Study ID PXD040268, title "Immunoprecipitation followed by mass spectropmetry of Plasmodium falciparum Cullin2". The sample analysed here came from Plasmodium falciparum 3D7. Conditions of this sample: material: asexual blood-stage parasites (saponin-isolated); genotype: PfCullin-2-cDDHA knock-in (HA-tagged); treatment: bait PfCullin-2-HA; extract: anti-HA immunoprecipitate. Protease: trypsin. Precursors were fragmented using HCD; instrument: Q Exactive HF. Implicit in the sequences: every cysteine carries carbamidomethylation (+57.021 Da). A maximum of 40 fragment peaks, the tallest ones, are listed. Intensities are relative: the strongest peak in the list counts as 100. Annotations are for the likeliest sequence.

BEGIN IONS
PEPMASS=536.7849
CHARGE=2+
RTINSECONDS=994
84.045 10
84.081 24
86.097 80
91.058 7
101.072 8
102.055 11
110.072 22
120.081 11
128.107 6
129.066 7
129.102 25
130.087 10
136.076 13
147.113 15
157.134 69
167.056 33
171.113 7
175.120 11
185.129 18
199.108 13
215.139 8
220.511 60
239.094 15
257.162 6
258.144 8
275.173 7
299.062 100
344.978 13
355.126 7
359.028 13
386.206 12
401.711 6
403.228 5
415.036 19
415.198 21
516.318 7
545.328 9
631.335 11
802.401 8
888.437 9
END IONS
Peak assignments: 84.05 imm E-H2O, 84.08 imm K-NH3, 86.10 imm L/I, 101.07 imm Q, 102.06 imm E, 129.10 y1-H2O+, 130.09 y1-NH3+, 147.11 y1+, 157.13 a2+, 185.13 b2+, 257.16 y2-H2O+, 258.14 y2-NH3+, 275.17 y2+, 386.21 y3-NH3+, 403.23 y3+, 516.32 y4+, 631.34 y5+, 888.44 y7+
Peptide call: AIEQDLQQK 99%
Calculated monoisotopic mass: 1071.5560 Da
Backbone bonds with an ion: 6 of 8
Organism: Plasmodium falciparum
Neutral mass: 1071.555 Da